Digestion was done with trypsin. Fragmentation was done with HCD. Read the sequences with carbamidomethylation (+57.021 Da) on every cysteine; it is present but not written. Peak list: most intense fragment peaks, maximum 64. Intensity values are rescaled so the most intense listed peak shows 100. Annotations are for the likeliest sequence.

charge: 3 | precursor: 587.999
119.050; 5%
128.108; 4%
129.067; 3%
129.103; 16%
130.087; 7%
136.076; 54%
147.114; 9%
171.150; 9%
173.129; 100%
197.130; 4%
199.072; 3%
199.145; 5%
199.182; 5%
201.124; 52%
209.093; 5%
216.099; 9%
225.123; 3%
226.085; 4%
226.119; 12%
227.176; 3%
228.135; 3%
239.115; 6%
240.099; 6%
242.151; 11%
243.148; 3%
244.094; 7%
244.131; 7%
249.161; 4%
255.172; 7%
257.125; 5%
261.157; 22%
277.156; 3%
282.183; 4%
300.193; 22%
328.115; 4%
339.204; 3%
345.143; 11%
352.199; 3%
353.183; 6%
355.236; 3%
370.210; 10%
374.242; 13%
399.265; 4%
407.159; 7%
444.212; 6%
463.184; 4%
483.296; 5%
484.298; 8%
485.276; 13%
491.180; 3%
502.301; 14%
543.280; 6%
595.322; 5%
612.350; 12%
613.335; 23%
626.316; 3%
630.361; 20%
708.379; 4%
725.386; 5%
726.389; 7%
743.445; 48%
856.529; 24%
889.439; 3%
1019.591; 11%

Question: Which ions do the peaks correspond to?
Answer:
| m/z | ion |
|---|---|
| 147.114 | y1 |
| 261.157 | y2 |
| 374.242 | y3 |
| 502.301 | y4 |
| 630.361 | y5 |
| 743.445 | y6 |
| 856.529 | y7 |
| 1019.591 | y8 |
| 201.124 | b2 |
| 300.193 | b3 |
| 399.265 | b4 |
| 129.103 | y1-H2O |
| 130.087 | y1-NH3 |
| 243.148 | y2-H2O |
| 244.131 | y2-NH3 |
| 485.276 | y4-NH3 |
| 613.335 | y5-NH3 |
| 282.183 | b3-H2O |
| 725.386 | b7-H2O |
| 889.439 | b8-NH3 |
| 173.129 | a2 |
| 171.150 | internal VV-CO |
| 199.145 | internal VV |
| 199.182 | internal LL-CO |
| 216.099 | internal TN |
| 226.085 | internal NE-H2O |
| 227.176 | internal LL |
| 228.135 | internal LN |
| 242.151 | internal LQ |
| 244.094 | internal NE |
| 249.161 | internal YL-CO |
| 257.125 | internal QQ |
| 277.156 | internal YL |
| 345.143 | internal TNE |
| 355.236 | internal LLQ |
| 370.210 | internal LQQ |
| 407.159 | internal NEY |
| 444.212 | internal VTNE |
| 483.296 | internal LLQQ |
| 136.076 | Y immonium |

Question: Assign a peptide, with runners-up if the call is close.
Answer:
* SLVVTNEYLLQQLNK: 99%